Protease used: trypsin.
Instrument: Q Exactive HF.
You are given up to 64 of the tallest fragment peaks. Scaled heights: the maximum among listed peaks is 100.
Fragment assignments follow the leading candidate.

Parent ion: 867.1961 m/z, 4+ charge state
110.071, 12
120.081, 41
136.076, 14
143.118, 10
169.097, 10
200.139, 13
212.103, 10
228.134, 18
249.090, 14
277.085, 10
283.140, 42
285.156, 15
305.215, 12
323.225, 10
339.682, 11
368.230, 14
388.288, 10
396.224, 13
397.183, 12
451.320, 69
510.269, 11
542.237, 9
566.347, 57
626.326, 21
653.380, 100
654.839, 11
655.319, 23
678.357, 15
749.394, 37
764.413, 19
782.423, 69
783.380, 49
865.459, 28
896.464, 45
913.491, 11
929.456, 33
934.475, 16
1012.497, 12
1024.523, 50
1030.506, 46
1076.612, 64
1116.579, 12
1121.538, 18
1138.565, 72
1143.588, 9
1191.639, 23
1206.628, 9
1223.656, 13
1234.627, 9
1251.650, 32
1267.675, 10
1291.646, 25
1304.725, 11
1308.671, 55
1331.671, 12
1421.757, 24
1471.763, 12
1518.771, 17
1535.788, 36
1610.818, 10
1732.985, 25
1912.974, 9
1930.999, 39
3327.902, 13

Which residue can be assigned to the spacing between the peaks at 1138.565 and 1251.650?
The separation is 113.085, consistent with leucine or isoleucine (L/I) at residue mass 113.084.

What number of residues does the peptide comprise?
Peptide length = 28 residues.

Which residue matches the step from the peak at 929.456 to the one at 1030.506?
Gap: 101.050 | Match: threonine (T) | Residue mass: 101.048

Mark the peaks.
y1 451.320; y2 566.347; y3 653.380; y4 782.423; y5 929.456; y6 1030.506; y7 1143.588; y9 1331.671; b4 542.237; b5 655.319; b6 783.380; b7 896.464; b8 1024.523; b9 1138.565; b10 1251.650; b10++ 626.326; b11 1308.671; b11++ 654.839; b12 1421.757; b13 1535.788; b17 1930.999; y4-H2O 764.413; y5-CH4SO 865.459; y6-H2O 1012.497; y9-CH4SO 1267.675; y11-CH4SO 1471.763; b9-NH3 1121.538; b10-NH3 1234.627; b11-NH3 1291.646; b13-NH3 1518.771; a10 1223.656; internal-PA 169.097; internal-NL-CO 200.139; internal-NP 212.103; internal-NL 228.134; internal-TM(ox) 249.090; internal-M(ox)E 277.085; internal-NPA 283.140; internal-NLG 285.156; internal-INPA 396.224; internal-NPAN 397.183; immonium H 110.071; immonium F 120.081; cleaved tag 305.215

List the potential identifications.
  FQEHLQLQNLGINPANIGFSTLTM(ox)ESDK(tmtpro) 99%